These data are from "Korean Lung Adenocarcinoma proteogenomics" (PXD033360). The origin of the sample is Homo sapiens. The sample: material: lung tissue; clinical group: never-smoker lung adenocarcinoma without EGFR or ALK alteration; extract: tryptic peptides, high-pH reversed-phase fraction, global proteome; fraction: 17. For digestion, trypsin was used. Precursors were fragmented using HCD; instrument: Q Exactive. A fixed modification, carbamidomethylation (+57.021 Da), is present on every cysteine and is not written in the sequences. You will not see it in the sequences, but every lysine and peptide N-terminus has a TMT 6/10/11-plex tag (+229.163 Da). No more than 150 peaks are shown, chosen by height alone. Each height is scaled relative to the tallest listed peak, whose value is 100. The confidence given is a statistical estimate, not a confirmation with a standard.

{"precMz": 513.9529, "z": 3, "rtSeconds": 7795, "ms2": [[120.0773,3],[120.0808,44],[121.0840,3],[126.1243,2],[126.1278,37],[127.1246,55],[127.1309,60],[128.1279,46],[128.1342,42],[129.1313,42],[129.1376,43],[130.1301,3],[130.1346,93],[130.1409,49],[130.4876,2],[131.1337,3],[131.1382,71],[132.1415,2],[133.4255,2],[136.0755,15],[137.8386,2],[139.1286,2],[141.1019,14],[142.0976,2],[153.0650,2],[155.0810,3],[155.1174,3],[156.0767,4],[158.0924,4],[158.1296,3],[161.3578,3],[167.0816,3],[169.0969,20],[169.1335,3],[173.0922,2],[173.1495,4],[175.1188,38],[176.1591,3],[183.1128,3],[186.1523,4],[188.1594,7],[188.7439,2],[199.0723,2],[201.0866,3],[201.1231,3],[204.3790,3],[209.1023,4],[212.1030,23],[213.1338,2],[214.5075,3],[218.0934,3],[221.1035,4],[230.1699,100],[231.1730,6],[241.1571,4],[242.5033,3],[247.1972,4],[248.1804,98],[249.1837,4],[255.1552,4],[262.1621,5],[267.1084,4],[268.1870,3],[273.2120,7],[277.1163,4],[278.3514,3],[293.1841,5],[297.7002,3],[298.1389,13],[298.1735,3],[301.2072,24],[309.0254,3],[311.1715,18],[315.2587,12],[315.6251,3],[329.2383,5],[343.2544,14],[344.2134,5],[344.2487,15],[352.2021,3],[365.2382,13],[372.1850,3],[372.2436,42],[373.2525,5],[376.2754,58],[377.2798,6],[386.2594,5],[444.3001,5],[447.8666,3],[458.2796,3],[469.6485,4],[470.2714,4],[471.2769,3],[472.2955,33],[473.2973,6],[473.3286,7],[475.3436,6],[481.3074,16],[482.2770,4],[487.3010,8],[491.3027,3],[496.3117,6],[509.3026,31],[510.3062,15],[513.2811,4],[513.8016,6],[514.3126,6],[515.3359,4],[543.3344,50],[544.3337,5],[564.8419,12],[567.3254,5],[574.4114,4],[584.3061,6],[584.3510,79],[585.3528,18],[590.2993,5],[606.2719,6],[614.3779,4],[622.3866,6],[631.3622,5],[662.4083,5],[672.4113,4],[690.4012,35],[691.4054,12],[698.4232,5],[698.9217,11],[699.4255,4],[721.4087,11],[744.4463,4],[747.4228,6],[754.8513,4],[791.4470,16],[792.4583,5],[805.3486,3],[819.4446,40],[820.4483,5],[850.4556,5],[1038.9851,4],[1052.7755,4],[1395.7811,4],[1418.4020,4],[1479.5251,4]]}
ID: LEAFEHPNVVR
Estimated confidence: very high
Formula: C67[13C]4H111N18[15N]O19; Mass error: -2.6 ppm; Share of listed intensity explained: 61%; Bond coverage: 9 of 10; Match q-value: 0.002; Protein match: Cyclin-dependent kinase 4 (CDK4, P11802); Residues: 63-73; Protein's organism: Homo sapiens; Precursor neutral mass: 1538.837 Da; Residues the ladder does not order: none
Fragment assignments:
175.12,y1 +R
373.25,y3 +VV
487.30,y4 +N
584.35,y5 +P
721.41,y6 +H
850.46,y7 +E
343.25,b1 +L
472.30,b2 +E
543.33,b3 +A
690.40,b4 +F
819.44,b5 +E
584.31,b8++ +HPN
158.09,y1-NH3
470.27,y4-NH3
567.33,y5-NH3
590.30,y10-H2O++
315.26,a1
444.30,a2
662.41,a4
791.45,a5
311.17,int PNV
120.08,imm F
230.17,tag ion
126.12,tag reporter
126.13,tag reporter
127.12,tag reporter
127.13,tag reporter
128.13,tag reporter
128.13,tag reporter
129.13,tag reporter
129.14,tag reporter
130.13,tag reporter
130.13,tag reporter
130.14,tag reporter
131.13,tag reporter
131.14,tag reporter
121.08,imm F iso1
132.14,tag reporter iso1
231.17,tag ion iso1
473.30,b2 iso1
544.33,b3 iso1
585.35,y5 iso1
691.41,b4 iso1
820.45,b5 iso1